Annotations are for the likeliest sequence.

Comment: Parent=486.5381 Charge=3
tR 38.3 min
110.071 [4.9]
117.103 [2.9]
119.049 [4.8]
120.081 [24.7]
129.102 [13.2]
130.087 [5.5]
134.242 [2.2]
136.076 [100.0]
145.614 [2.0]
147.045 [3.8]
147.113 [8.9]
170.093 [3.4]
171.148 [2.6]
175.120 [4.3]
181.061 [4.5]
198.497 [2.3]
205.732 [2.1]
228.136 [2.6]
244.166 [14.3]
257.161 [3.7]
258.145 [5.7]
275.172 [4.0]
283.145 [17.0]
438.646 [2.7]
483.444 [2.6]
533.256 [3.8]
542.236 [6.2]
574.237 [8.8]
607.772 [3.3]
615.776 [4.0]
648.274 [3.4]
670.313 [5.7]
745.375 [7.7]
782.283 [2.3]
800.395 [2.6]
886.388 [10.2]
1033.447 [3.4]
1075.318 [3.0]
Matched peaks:
m/z 147.113: y(1)
m/z 275.172: y(2)
m/z 533.256: y(4)
m/z 670.313: y(5)
m/z 886.388: y(7)
m/z 574.237: y(9)²⁺
m/z 129.102: y(1)-H2O
m/z 130.087: y(1)-NH3
m/z 257.161: y(2)-H2O
m/z 258.145: y(2)-NH3
m/z 542.236: y(9)-CH4SO²⁺
m/z 283.145: a(2)
m/z 110.071: H immonium
m/z 120.081: F immonium
m/z 136.076: Y immonium
Potential peptides:
1. YFNM[+15.9949]SEHEEQK, high
PTMs: oxidation on M4; Intensity explained: 72%; Cleavages seen: 6 of 10; Precursor neutral mass: 1456.592 Da; Order not shown by the fragments: Y1-F2, N3-M4, S5-E6

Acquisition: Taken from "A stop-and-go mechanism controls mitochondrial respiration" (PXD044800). The specimen is from Saccharomyces cerevisiae. The sample: material: mitochondria. Cleaved with trypsin. Instrument used: Orbitrap Exploris 480.